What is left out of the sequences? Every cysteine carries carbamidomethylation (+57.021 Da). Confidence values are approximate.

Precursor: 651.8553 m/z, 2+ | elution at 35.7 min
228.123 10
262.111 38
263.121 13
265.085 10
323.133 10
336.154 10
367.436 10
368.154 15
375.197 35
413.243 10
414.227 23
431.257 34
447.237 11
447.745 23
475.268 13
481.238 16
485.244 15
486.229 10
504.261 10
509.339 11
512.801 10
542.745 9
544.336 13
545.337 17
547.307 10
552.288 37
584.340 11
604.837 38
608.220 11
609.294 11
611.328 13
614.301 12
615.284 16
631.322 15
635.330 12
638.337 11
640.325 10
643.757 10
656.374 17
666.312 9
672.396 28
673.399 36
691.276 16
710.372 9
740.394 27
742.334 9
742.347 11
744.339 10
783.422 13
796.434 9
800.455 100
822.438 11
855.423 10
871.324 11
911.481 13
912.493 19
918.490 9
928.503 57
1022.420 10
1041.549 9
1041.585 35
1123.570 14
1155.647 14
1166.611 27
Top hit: FNLQQQLQGVK
Confidence: 0.99
Modifications: none
Mass error: -10.1 ppm
Explained intensity: 44%
Bond coverage: 7 of 10
Fragment matches: b2 = 262.11, b3 = 375.20, y4-H2O = 413.24, y4-NH3 = 414.23, y4 = 431.26, b4-H2O = 485.24, b4-NH3 = 486.23, y9-NH3++ = 512.80, y5 = 544.34, b5-NH3 = 614.30, b5 = 631.32, y6 = 672.40, b6-NH3 = 742.35, y7-NH3 = 783.42, y7 = 800.46, b7-NH3 = 855.42, y8-NH3 = 911.48, y8 = 928.50, y9 = 1041.59, y10 = 1155.65

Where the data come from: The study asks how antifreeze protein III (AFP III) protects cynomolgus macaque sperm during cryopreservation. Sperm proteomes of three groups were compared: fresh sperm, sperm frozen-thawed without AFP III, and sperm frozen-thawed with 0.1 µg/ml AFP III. Sample conditions: organism: Macaca fascicularis; material: sperm. Proteins were cut into peptides with trypsin. Recorded on timsTOF Pro.